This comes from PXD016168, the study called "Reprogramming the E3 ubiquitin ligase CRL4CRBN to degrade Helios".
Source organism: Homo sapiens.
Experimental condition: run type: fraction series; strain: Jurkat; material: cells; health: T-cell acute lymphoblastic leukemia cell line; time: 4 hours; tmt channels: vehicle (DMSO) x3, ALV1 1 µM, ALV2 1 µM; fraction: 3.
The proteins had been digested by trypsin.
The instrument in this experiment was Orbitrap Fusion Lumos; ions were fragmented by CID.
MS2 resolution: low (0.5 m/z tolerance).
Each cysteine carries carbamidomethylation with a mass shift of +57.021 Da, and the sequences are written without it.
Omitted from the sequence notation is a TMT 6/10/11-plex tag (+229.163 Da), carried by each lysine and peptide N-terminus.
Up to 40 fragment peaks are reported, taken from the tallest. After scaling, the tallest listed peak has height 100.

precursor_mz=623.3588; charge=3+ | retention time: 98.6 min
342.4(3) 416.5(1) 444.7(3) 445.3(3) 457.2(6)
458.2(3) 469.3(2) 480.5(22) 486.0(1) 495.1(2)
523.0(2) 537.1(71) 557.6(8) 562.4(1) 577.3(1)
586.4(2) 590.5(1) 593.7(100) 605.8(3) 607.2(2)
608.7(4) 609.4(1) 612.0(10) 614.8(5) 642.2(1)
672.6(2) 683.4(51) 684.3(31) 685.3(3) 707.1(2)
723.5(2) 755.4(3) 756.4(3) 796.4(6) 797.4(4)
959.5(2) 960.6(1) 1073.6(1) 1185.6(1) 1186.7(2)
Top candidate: APAPPPAGALLPEPGQR
Certainty: fairly high
PTMs: only the fixed ones; Theoretical neutral mass: 1867.0519 Da; Cleavages seen: 6 of 16; Protein match: Homeobox protein Hox-B4 (HOXB4, P17483); Location: 93-109; Taxon: Homo sapiens; Precursor neutral mass: 1867.055 Da
What each peak is:
* 444.7 = b8^2+
* 457.2 = y4
* 480.5 = b9^2+
* 537.1 = b10^2+
* 586.4 = y5
* 593.7 = b11^2+
* 683.4 = y6
* 796.4 = y7
* 797.4 = y7 isotope
* 959.5 = b9